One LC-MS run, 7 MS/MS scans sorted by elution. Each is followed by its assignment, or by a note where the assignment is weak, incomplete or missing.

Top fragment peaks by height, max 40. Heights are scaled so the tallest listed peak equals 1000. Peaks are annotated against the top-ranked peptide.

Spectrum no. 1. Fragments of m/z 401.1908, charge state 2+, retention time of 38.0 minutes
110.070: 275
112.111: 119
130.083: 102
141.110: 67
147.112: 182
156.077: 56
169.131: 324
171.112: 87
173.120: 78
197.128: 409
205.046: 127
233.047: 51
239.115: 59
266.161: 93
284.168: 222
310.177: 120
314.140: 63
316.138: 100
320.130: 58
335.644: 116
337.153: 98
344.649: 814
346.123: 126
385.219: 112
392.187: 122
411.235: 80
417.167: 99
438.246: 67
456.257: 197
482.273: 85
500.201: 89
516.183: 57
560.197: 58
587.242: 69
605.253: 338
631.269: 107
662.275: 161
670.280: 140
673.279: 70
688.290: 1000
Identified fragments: nothing assigned
Suggested sequence: none found

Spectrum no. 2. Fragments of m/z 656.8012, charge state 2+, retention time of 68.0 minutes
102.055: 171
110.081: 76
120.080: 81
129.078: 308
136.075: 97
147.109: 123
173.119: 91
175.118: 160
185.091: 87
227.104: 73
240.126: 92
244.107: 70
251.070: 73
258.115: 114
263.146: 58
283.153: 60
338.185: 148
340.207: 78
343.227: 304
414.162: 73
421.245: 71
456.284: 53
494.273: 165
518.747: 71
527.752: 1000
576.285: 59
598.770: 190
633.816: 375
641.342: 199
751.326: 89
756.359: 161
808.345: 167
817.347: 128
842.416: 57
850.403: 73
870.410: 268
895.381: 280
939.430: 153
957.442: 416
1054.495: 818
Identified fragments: 102.055: imm E | 120.080: imm F | 136.075: imm Y | 175.118: y(1) | 185.091: internal-PS | 227.104: internal-EP | 338.185: y(2) | 414.162: internal-PSND | 494.273: y(4) | 518.747: y(9)-H2O++ | 527.752: y(9)++ | 641.342: y(5) | 756.359: y(6) | 870.410: y(7) | 939.430: y(8)-H2O | 957.442: y(8) | 1054.495: y(9)
Suggested sequence: GAEPSNDFGVYR with an M+1 precursor, probability 99%
Elemental formula: C57H82N16O20
Calculated mass: 1310.5891 Da
Source protein: Basement membrane proteoglycan (HPBE_LOCUS6494, A0A183FI25)

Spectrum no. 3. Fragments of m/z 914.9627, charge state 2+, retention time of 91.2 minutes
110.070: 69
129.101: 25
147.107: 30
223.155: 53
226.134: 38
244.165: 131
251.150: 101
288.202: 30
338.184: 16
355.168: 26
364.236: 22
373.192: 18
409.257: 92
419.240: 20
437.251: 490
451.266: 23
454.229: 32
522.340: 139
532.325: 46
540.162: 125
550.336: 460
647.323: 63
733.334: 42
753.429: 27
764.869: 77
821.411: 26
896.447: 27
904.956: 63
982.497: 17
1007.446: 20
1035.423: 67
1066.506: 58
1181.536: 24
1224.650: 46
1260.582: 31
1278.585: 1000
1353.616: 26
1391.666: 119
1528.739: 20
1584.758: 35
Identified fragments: 110.070: imm H | 129.101: y(1)-H2O | 223.155: internal-IH-CO | 244.165: y(2) | 251.150: internal-IH | 338.184: internal-SIH | 364.236: internal-IHI | 409.257: a(4) | 419.240: b(4)-H2O | 437.251: b(4) | 451.266: internal-SIHI | 522.340: a(5) | 532.325: b(5)-H2O | 550.336: b(5) | 733.334: y(7) | 764.869: y(14)++ | 821.411: y(15)++ | 982.497: b(9) | 1066.506: y(10) | 1181.536: y(11) | 1260.582: y(12)-H2O | 1278.585: y(12) | 1391.666: y(13) | 1528.739: y(14) | 1584.758: b(15)
Suggested sequence: VSIHIPDGYISSGEEPK with an M+1 precursor, probability 99%
Elemental formula: C81H126N20O28
Calculated mass: 1826.9050 Da

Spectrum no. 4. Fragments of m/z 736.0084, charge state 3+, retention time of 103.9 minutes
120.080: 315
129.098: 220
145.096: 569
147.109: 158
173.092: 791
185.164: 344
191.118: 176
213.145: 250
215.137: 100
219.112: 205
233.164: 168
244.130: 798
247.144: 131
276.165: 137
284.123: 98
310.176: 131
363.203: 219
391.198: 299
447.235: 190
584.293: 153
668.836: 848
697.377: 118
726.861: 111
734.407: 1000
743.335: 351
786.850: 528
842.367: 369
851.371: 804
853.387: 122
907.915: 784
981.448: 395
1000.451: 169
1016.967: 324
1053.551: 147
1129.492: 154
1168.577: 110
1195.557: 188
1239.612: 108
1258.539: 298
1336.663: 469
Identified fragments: 120.080: imm F | 145.096: a(2) | 173.092: b(2) | 191.118: internal-AF-CO | 219.112: internal-AF | 244.130: b(3) | 284.123: internal-PAD | 310.176: y(2) | 363.203: a(4) | 391.198: b(4) | 447.235: y(3) | 584.293: y(4) | 668.836: y(11)++ | 697.377: y(5) | 743.335: y(12)++ | 786.850: y(13)++ | 842.367: y(14)-H2O++ | 851.371: y(14)++ | 907.915: y(15)++ | 981.448: y(16)++ | 1016.967: y(17)++ | 1053.551: y(8) | 1168.577: y(9) | 1239.612: y(10) | 1336.663: y(11)
Suggested sequence: TAAFIESC[Methylthio]PADQDILHHYK with an M+1 precursor, probability 99%
Elemental formula: C97H145N25O30S2
Calculated mass: 2204.0031 Da

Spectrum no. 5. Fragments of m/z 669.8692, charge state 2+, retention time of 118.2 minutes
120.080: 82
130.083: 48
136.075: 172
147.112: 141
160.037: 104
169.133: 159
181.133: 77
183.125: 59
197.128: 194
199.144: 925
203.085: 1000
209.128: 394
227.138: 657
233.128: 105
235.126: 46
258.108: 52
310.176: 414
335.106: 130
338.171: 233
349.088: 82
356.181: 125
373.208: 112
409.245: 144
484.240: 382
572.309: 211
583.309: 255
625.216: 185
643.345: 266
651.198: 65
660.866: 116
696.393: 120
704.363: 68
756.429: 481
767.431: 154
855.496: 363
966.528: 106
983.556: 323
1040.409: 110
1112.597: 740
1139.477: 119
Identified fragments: 136.075: imm Y | 147.112: y(1) | 199.144: a(2) | 209.128: b(2)-H2O | 227.138: b(2) | 258.108: internal-EQ | 310.176: y(2) | 338.171: b(3)-H2O | 356.181: b(3) | 409.245: y(3) | 484.240: b(4) | 572.309: y(4) | 583.309: b(5) | 643.345: y(5) | 660.866: precursor-H2O++ | 696.393: b(6) | 756.429: y(6) | 767.431: b(7) | 855.496: y(7) | 966.528: y(8)-NH3 | 983.556: y(8) | 1112.597: y(9)
Suggested sequence: [Delta:H(2)C(2)]-VTEQVLAYVYK, probability 90%
Calculated mass: 1337.7231 Da
Error: +0.6 ppm
Source protein: Fructose-bisphosphate aldolase (HPBE_LOCUS19354, A0A3P8F538)

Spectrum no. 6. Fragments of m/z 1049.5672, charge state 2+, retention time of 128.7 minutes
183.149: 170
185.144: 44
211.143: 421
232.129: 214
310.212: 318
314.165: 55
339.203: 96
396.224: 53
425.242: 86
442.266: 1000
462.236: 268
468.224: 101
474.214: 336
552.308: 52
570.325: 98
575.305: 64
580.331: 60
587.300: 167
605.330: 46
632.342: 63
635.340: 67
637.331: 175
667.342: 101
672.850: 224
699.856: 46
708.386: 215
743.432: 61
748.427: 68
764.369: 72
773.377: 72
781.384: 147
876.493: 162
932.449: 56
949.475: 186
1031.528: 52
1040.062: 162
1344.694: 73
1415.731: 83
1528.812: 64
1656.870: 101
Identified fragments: 339.203: b(3) | 605.330: y(12)-H2O++ | 743.432: y(7) | 1040.062: precursor-H2O++
Suggested sequence: QPISTIVMNAGLEPASIVEK with an M+1 precursor, probability 35% / none of these, probability 65%

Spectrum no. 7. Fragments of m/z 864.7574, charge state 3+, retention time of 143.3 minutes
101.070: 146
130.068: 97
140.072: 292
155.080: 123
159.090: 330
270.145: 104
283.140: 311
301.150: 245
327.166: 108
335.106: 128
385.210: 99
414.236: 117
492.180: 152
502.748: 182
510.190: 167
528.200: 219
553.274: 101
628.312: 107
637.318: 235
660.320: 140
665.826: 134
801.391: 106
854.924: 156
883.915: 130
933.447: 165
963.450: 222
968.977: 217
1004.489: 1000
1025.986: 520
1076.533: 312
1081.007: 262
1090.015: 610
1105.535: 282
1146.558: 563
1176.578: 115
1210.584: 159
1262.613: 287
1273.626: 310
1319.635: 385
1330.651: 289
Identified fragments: 101.070: imm Q | 155.080: b(2)-H2O | 159.090: imm W | 270.145: internal-PAT | 283.140: b(3)-H2O | 301.150: b(3) | 327.166: internal-GPAT | 414.236: b(4) | 502.748: y(8)++ | 553.274: y(9)++ | 628.312: y(11)-H2O++ | 637.318: y(11)++ | 665.826: y(12)++ | 883.915: y(15)++ | 933.447: y(16)++ | 963.450: b(9) | 1004.489: y(8) | 1025.986: y(18)++ | 1076.533: b(10) | 1081.007: y(19)-H2O++ | 1090.015: y(19)++ | 1105.535: y(9) | 1146.558: y(20)++ | 1176.578: y(10) | 1210.584: y(21)++ | 1262.613: b(11) | 1273.626: y(11) | 1319.635: b(12) | 1330.651: y(12)
Suggested sequence: ATQLQNAVDLWGPATPEQLQC[Methylthio]LK with a sodium ion in place of a proton (+21.982 Da); the site is not settled, probability 90%
Source protein: Lysozyme-1 (lys-1, G3C8W1)

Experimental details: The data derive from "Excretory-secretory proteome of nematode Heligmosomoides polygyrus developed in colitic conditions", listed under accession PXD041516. Species of origin: Heligmosomoides polygyrus bakeri. Sample details: material: excretory-secretory products; time: L4 stage (6 days post infection). Protease used: trypsin. The measurements were made on LTQ Orbitrap Elite.